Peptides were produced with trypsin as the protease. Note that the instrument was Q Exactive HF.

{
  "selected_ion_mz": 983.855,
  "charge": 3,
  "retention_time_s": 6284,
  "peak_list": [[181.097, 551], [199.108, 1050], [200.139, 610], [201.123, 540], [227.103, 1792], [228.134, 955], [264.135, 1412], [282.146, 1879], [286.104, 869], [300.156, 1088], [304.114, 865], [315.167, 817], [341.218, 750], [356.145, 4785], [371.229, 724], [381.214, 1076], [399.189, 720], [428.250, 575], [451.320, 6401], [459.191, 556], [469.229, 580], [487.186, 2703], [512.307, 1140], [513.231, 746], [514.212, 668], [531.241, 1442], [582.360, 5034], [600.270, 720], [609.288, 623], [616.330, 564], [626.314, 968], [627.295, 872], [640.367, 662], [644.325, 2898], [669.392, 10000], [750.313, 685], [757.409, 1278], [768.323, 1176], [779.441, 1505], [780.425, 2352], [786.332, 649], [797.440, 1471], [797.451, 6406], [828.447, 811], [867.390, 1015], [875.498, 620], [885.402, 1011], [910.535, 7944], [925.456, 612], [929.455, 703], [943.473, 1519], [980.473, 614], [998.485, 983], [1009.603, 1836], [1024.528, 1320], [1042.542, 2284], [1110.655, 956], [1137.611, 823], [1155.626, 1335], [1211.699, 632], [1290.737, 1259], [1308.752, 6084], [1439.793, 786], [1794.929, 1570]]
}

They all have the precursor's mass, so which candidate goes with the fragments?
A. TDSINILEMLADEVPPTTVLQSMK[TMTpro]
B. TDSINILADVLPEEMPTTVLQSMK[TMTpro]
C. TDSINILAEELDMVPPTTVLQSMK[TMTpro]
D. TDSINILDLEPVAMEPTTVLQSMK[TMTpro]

TDSINILADVLPEEMPTTVLQSMK[TMTpro] (B).

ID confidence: near certain, 99%
Fragment assignments:
- 669.392: y3
- 910.535: y5
- 797.451: y4
- 451.320: y1
- 1308.752: y9
- 582.360: y2
- 356.145: PEE internal
- 644.325: b6
- 487.186: PEEM internal
- 780.425: y4-NH3
- 1042.542: b10
- 1009.603: y6
- 227.103: PE internal
- 1794.929: y13
- 943.473: b9
- 779.441: y4-H2O
- 531.241: b5
- 1155.626: b11
- 1024.528: b10-H2O
- 757.409: b7
- 1290.737: y9-H2O
- 512.307: PTTVL internal
- 300.156: LAD internal
- 199.108: PT internal
- 626.314: b6-H2O
- 1110.655: y7
- 228.134: IN internal
- 627.295: b6-NH3
- 286.104: b3-H2O
- 304.114: b3
- 1137.611: b11-H2O
- 315.167: SIN internal
- 828.447: b8
- 1439.793: y10
- 341.218: INI internal
- 513.231: b5-H2O
- 399.189: b4-H2O
- 514.212: b5-NH3
- 640.367: PTTVLQ internal
- 1211.699: y8
- 925.456: b9-H2O
- 200.139: IN-CO internal
- 469.229: LPEE internal
- 428.250: SINI internal
- 616.330: a6
- 459.191: EMPT internal
- 181.097: PT-H2O internal
- 201.123: SI internal